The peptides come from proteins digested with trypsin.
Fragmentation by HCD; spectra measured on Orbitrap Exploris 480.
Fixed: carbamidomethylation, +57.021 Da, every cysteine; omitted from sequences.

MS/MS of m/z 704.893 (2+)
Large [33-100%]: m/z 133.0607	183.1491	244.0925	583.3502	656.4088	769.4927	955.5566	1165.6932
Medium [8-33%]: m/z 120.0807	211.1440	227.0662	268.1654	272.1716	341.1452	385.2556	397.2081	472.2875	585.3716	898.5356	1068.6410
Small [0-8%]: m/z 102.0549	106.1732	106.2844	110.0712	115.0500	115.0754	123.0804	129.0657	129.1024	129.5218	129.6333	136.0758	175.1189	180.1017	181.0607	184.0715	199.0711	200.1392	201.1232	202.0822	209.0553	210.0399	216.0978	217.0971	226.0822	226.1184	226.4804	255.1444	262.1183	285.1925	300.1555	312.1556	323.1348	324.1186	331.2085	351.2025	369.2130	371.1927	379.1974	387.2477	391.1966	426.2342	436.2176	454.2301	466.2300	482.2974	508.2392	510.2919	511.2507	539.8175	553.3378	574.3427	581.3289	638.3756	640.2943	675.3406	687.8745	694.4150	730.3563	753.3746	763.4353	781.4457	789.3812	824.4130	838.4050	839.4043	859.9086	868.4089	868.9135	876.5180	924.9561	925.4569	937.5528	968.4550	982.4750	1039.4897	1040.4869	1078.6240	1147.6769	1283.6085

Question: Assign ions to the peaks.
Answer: 175.12 y1 +R | 272.17 y2 +P | 385.26 y3 +I | 472.29 y4 +S | 585.37 y5 +L | 656.41 y6 +A | 769.49 y7 +L | 898.54 y8 +E | 955.56 y9 +G | 1068.64 y10 +L | 1165.69 y11 +P | 583.35 y11^2 | 244.09 b2 +DQ | 341.15 b3 +P | 454.23 b4 +L | 511.25 b5 +G | 640.29 b6 +E | 753.37 b7 +L | 824.41 b8 +A | 255.14 y2-NH3 | 937.55 y9-H2O | 1147.68 y11-H2O | 574.34 y11-H2O^2 | 638.38 y12-H2O^2 | 226.08 b2-H2O | 227.07 b2-NH3 | 323.13 b3-H2O | 324.12 b3-NH3 | 436.22 b4-H2O | 216.10 a2 | 426.23 a4 | 183.15 int PL-CO | 201.12 int LS | 211.14 int PL | 226.12 int QP | 268.17 int PLG | 300.16 int LGE | 371.19 int GELA | 397.21 int PLGE | 510.29 int PLGEL | 581.33 int PLGELA | 102.05 E immonium

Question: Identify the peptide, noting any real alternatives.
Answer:
1) DQPLGELALSIPR (almost certain)

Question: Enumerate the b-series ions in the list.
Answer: b2, b3, b4, b5, b6, b7 and b8.